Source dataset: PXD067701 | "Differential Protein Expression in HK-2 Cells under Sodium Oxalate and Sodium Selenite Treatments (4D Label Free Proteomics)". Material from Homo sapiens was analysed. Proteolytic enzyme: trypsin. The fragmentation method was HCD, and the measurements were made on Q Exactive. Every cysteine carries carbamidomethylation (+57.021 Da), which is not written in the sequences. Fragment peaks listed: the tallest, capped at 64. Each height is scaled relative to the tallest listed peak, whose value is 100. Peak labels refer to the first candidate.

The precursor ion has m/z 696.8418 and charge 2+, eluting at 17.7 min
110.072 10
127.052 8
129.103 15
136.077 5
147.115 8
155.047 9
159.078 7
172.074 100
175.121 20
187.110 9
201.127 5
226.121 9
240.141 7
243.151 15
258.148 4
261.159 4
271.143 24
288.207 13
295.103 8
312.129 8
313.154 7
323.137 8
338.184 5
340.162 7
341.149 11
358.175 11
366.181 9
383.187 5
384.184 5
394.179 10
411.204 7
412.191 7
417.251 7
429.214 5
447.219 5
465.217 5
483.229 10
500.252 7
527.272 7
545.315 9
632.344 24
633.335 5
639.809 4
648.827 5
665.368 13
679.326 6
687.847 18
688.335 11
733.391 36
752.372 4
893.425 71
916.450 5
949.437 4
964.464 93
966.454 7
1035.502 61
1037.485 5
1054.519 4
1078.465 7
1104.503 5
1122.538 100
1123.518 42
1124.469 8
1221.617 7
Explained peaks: y1 +R at 175.121; y2 +L at 288.207; y3 +E at 417.251; y4 +Q at 545.315; y5 +S at 632.344; y6 +T at 733.391; y7 +C at 893.425; y7 2+ at 447.219; y8 +A at 964.464; y9 +A at 1035.502; y10 +S at 1122.538; y11 +V at 1221.617; b2 +GN at 172.074; b3 +V at 271.143; b4 +S at 358.175; b5 +A at 429.214; b6 +A at 500.252; b2-NH3 at 155.047; b4-H2O at 340.162; b4-NH3 at 341.149; b5-H2O at 411.204; b5-NH3 at 412.191; b6-NH3 at 483.229; a3 at 243.151; int. SA at 159.078; int. VS at 187.110; int. VSA at 258.148
Shortlist:
  GNVSAACTSQELR - 0.99
Molecular formula: C54H93N19O22S; Monoisotopic mass: 1391.6463 Da; Mass error: +16.3 ppm; Share of listed intensity explained: 69%; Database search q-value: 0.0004; Termini: one end was not made by the enzyme; Stretches of unproven order: G1-N2